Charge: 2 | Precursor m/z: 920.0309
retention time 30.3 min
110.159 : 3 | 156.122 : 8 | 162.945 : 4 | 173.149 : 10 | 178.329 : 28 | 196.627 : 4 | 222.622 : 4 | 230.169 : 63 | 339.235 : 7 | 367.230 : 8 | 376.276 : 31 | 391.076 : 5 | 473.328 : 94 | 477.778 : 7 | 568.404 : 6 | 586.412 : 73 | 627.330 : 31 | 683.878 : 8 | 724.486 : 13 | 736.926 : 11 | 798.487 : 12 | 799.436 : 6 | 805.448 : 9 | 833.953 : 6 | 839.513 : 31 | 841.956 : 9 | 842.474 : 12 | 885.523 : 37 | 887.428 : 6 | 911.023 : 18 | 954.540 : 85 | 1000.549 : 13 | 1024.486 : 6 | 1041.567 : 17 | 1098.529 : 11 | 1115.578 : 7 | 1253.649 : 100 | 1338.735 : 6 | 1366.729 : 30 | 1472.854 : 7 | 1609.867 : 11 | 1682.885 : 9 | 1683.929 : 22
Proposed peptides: {"[TMT6plex]-HK[TMT6plex]DDSPDLPK[TMT6plex]": 0.99}
Calculated monoisotopic mass: 1838.0506 Da; Precursor mass error: -1.8 ppm; Bonds covered: 8 of 9; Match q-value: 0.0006; From protein: Albumin (ALB, P02769); Residues: 129-138; Taxon: Bos taurus; Residues whose order the peaks leave open: P6-D7
Ions assigned: 376.28 y1; 473.33 y2; 586.41 y3; 798.49 y5; 885.52 y6; 1000.55 y7; 1115.58 y8; 736.93 y9(2+); 367.23 b1; 724.49 b2; 839.51 b3; 954.54 b4; 1041.57 b5; 1253.65 b7; 627.33 b7(2+); 1366.73 b8; 683.88 b8(2+); 568.40 y3-H2O; 339.24 a1; 1338.74 a8; 911.02 p-H2O(2+); 230.17 whole tag

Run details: Species: Homo sapiens. The study tests whether reduced nicotinamide mononucleotide (NMNH) raises NAD+ and NADH more strongly than NMN and how it affects glycolysis, the TCA cycle and cell growth. Proteomics of human cultured cells treated with NMNH or control used TMT sixplex labelling, so each run holds a mix of conditions, apparently split into HPLC fractions. The sample: material: cultured cells. The digesting enzyme was trypsin. Instrument and fragmentation method: Orbitrap Fusion Lumos, HCD.